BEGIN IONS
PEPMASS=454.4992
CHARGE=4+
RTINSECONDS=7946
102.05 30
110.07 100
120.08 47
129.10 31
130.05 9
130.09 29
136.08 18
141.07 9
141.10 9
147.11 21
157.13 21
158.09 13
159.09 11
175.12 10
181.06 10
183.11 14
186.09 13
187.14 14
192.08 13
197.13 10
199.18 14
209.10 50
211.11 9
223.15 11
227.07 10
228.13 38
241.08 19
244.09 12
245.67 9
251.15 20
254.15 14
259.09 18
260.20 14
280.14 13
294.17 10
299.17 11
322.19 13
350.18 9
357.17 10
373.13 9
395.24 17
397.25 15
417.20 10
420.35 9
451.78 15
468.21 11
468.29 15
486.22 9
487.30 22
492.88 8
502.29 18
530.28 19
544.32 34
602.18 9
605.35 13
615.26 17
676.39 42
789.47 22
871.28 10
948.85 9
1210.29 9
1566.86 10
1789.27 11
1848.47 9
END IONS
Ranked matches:
1. LNEEELNALIAHAHLK, probability 99%
Formula: C80H131N23O25; Calculated monoisotopic mass: 1813.9686 Da; Precursor error: -0.5 ppm; Matched intensity: 66%; Backbone bonds with an ion: 14 of 15; Neutral mass: 1813.968 Da; Order not shown by the fragments: L1-N2
Marked peaks: 102.05: imm(E), 110.07: imm(H), 129.10: y1-H2O, 130.09: y1-NH3, 147.11: y1, 158.09: internal NA-CO, 186.09: internal NA, 209.10: internal AH, 211.11: b2-NH3, 223.15: internal HL-CO, 228.13: b2, 241.08: internal EE-H2O, 244.09: internal NE, 251.15: internal HL, 259.09: internal EE, 260.20: y2, 280.14: internal AHA, 299.17: internal LNA, 322.19: internal IAH, 357.17: b3, 373.13: internal NEE, 395.24: y7²⁺, 397.25: y3, 417.20: internal AHAH, 451.78: y8²⁺, 468.21: b4-H2O, 468.29: y4, 486.22: b4, 487.30: y9²⁺, 544.32: y10²⁺, 605.35: y5, 615.26: b5, 676.39: y6, 789.47: y7

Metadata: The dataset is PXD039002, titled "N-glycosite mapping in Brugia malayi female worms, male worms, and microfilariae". This one is from Brugia malayi. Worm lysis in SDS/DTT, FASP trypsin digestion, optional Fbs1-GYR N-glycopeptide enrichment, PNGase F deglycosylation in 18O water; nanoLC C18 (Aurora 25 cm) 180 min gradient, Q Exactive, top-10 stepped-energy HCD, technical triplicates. Sample details: material: microfilariae; time: microfilariae; treatment: PNGase F deglycosylation in 18O water; extract: total tryptic peptides (no enrichment). enzyme=trypsin. Fragmentation: HCD; instrument: Q Exactive.